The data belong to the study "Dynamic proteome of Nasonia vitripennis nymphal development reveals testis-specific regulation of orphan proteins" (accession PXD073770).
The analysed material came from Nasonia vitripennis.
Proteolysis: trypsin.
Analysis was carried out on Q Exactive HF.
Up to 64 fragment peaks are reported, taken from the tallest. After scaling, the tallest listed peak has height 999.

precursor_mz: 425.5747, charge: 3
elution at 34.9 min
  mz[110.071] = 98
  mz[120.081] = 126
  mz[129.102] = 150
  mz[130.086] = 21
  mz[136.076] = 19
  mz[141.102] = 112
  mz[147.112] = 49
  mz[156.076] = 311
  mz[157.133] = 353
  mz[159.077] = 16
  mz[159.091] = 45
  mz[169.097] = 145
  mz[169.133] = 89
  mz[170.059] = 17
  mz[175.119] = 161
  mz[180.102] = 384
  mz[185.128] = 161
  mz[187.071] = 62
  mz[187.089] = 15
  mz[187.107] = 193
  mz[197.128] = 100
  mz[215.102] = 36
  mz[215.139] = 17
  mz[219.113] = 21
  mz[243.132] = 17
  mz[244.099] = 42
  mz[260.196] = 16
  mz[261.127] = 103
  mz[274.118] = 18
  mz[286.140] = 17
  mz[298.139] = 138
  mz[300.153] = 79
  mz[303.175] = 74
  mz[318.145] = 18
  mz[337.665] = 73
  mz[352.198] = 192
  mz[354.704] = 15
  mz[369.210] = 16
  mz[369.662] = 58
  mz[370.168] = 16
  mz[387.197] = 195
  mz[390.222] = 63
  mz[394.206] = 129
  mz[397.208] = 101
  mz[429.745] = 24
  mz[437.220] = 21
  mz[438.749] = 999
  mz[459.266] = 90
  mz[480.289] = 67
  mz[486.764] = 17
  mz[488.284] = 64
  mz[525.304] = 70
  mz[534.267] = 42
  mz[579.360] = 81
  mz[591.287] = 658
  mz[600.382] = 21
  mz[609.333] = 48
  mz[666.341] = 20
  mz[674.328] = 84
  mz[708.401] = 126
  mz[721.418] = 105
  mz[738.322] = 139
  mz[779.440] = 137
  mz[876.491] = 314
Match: IADVPAEVKPVH
Estimated confidence: 99%
Chemical formula: C58H95N15O17
Precursor error: -0.6 ppm
Intensity explained: 58%
Backbone bonds with an ion: 9 of 11
Protein: Calcium-transporting ATPase (100113791, A0A7M7QQJ2)
Species: Nasonia vitripennis
Measured neutral mass: 1273.702 Da
Order not fixed by the main ion series: I1-A2, P10-V11
Annotation:
  mz[110.071] = 98 imm. H
  mz[120.081] = 126 ?
  mz[129.102] = 150 ?
  mz[130.086] = 21 ?
  mz[136.076] = 19 ?
  mz[141.102] = 112 internal PA-CO
  mz[147.112] = 49 ?
  mz[156.076] = 311 y1
  mz[157.133] = 353 a2
  mz[159.077] = 16 internal AD-CO
  mz[159.091] = 45 ?
  mz[169.097] = 145 internal PA
  mz[169.133] = 89 internal VP-CO
  mz[170.059] = 17 ?
  mz[175.119] = 161 ?
  mz[180.102] = 384 ?
  mz[185.128] = 161 b2
  mz[187.071] = 62 internal AD
  mz[187.089] = 15 ?
  mz[187.107] = 193 internal DV-CO
  mz[197.128] = 100 internal VP
  mz[215.102] = 36 internal DV
  mz[215.139] = 17 ?
  mz[219.113] = 21 ?
  mz[243.132] = 17 ?
  mz[244.099] = 42 ?
  mz[260.196] = 16 ?
  mz[261.127] = 103 ?
  mz[274.118] = 18 ?
  mz[286.140] = 17 internal ADV
  mz[298.139] = 138 internal PAE
  mz[300.153] = 79 b3
  mz[303.175] = 74 ?
  mz[318.145] = 18 ?
  mz[337.665] = 73 ?
  mz[352.198] = 192 y3
  mz[354.704] = 15 y6^2
  mz[369.210] = 16 ?
  mz[369.662] = 58 ?
  mz[370.168] = 16 ?
  mz[387.197] = 195 ?
  mz[390.222] = 63 y7^2
  mz[394.206] = 129 ?
  mz[397.208] = 101 internal VPAE
  mz[429.745] = 24 y8-H2O^2
  mz[437.220] = 21 ?
  mz[438.749] = 999 y8^2
  mz[459.266] = 90 ?
  mz[480.289] = 67 y4
  mz[486.764] = 17 ?
  mz[488.284] = 64 y9^2
  mz[525.304] = 70 internal PAEVK
  mz[534.267] = 42 ?
  mz[579.360] = 81 y5
  mz[591.287] = 658 ?
  mz[600.382] = 21 ?
  mz[609.333] = 48 ?
  mz[666.341] = 20 ?
  mz[674.328] = 84 ?
  mz[708.401] = 126 y6
  mz[721.418] = 105 ?
  mz[738.322] = 139 ?
  mz[779.440] = 137 y7
  mz[876.491] = 314 y8
Looks chimeric with: LM[Oxidation]GFPDR [z=2] - y1 175.119, b2 261.127, b3 318.145, y3 387.197, y4 534.267, y5 591.287, y6 738.322